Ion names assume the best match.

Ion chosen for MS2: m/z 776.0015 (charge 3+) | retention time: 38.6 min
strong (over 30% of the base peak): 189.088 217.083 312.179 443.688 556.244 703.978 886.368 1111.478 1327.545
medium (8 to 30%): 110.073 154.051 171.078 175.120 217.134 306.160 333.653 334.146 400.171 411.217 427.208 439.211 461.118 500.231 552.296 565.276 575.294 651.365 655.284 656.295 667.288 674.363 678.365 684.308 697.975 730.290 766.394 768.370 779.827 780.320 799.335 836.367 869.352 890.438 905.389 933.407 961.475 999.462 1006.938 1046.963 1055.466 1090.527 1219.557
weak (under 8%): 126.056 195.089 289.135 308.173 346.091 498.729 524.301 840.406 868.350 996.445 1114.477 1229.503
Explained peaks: y1+ at 175.12, y2+ at 312.18, y3+ at 427.21, y4+ at 556.24, y5+ at 684.31, y6+ at 799.34, y6++ at 400.17, y7+ at 886.37, y7++ at 443.69, y8+ at 999.46, y8++ at 500.23, y9+ at 1114.48, y10+ at 1229.50, y12++ at 730.29, y13++ at 779.83, y14++ at 836.37, y16++ at 933.41, y17++ at 1006.94, y18++ at 1055.47, y18+++ at 703.98, b2+ at 217.08, b6+ at 655.28, b7+ at 768.37, b12+ at 1327.55, y5-NH3+ at 667.29, y5-H2O++ at 333.65, y5-NH3++ at 334.15, y7-H2O+ at 868.35, y7-NH3+ at 869.35, y18-NH3++ at 1046.96, y19-NH3++ at 1111.48, a2+ at 189.09, int. GH at 195.09, int. GHL at 308.17, int. DDD at 346.09, int. PFGH at 439.21, int. DDDD at 461.12, int. PFGHL at 552.30, int. PFGHLV at 651.37, immonium H at 110.07
Peptide candidates:
1) SEPFGHLVDDDDISDQEDHR [99%]
Chemical formula: C96H140N28O40
Theoretical neutral mass: 2324.9782 Da
Species: Homo sapiens
Neutral mass: 2324.983 Da

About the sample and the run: The sample was sourced from Homo sapiens. Precursors were fragmented using HCD.